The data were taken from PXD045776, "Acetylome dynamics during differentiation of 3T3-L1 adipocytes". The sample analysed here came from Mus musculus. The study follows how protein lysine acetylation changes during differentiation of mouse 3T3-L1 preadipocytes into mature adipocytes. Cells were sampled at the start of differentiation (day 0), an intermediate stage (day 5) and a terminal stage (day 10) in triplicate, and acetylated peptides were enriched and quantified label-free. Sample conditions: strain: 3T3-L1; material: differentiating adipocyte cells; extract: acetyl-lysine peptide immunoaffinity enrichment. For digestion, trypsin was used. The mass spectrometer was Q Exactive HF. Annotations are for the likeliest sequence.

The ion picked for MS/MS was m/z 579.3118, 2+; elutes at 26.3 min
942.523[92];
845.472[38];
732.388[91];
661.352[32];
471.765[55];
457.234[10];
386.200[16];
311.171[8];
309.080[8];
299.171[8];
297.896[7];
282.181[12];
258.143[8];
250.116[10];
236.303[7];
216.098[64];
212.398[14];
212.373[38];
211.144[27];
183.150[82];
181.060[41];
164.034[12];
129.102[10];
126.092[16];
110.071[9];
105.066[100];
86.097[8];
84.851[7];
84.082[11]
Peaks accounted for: 84.082 immonium K-NH3, 86.097 immonium L/I, 126.092 immonium K(ac)-NH3, 129.102 y(1)-H2O, 183.150 PL-CO internal, 211.144 PL internal, 216.098 b(2), 258.143 y(2)-H2O, 282.181 PLA internal, 299.171 K[+42.0106]Q internal, 386.200 y(3)-H2O, 471.765 y(8)++, 661.352 y(5), 732.388 y(6), 845.472 y(7), 942.523 y(8)
Ranked matches:
- SQPLASK[+42.0106]QEK (confidence 0.90)
Modified residues: acetylation on K7
Chemical formula: C49H84N14O18
Calculated monoisotopic mass: 1156.6088 Da
Mass error: +0.2 ppm
Explained intensity: 68%
Cleavages seen: 4 of 9
Neutral mass: 1156.609 Da
Order not shown by the fragments: S1-Q2, S6-K10